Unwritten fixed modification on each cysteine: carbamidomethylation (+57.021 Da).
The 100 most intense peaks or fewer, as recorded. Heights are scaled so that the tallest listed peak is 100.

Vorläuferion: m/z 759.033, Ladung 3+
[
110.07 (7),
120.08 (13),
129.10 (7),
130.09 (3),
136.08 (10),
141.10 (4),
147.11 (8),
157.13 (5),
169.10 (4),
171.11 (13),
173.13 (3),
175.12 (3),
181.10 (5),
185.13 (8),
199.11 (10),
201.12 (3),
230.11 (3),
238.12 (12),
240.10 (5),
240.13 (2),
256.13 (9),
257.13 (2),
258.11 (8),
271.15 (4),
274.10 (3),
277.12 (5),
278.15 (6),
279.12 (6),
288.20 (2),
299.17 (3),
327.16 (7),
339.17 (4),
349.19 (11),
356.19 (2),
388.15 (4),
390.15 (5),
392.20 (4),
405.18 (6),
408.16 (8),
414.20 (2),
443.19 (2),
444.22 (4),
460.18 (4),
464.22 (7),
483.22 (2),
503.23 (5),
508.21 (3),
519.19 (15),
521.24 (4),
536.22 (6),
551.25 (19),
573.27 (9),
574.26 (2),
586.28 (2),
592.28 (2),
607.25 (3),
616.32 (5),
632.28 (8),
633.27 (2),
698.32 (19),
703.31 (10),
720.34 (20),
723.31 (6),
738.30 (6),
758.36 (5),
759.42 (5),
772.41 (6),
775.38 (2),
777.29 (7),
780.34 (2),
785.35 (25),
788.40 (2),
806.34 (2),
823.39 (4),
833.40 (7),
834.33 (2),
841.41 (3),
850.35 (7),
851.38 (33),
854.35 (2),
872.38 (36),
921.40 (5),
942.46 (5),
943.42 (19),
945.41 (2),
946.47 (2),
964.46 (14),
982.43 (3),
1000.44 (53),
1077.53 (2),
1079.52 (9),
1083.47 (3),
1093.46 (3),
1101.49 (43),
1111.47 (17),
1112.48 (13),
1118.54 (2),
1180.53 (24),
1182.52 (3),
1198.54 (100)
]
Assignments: 147.11 = y1 | 278.15 = y2 | 349.19 = y3 | 464.22 = y4 | 551.25 = y5 | 698.32 = y6 | 785.35 = y7 | 872.38 = y8 | 943.42 = y9 | 1000.44 = y10 | 1101.49 = y11 | 1198.54 = y12 | 185.13 = b2 | 444.22 = b4 | 573.27 = b5 | 720.34 = b6 | 851.38 = b7 | 964.46 = b8 | 1077.53 = b9 | 129.10 = y1-H2O | 130.09 = y1-NH3 | 982.43 = y10-H2O | 1083.47 = y11-H2O | 1180.53 = y12-H2O | 703.31 = b6-NH3 | 157.13 = a2 | 823.39 = a7 | 171.11 = int. PT-CO | 181.10 = int. PT-H2O | 199.11 = int. PT | 230.11 = int. TGA | 238.12 = int. PTG-H2O | 240.10 = int. QE-H2O | 256.13 = int. PTG | 258.11 = int. QE | 274.10 = int. SDA | 277.12 = int. EF | 279.12 = int. FM | 327.16 = int. PTGA | 390.15 = int. EFM-H2O | 392.20 = int. FMI | 405.18 = int. QEF | 408.16 = int. EFM | 414.20 = int. PTGAS | 460.18 = int. AMQE | 521.24 = int. EFMI | 536.22 = int. MQEF | 120.08 = immonium F
Best candidate: LAMQEFMILPTGASSFSDAMK
Confidence in the match: confident
Other possibilities: none found
Cleavages seen: 18 of 20 | Source protein: Enolase (LOC552678, A0A7M7SRI2) | Location: 164-184 | Precursor neutral mass: 2274.077 Da

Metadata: The sample material stems from Apis mellifera. Proteins were digested with trypsin. The instrument in this experiment was Q Exactive.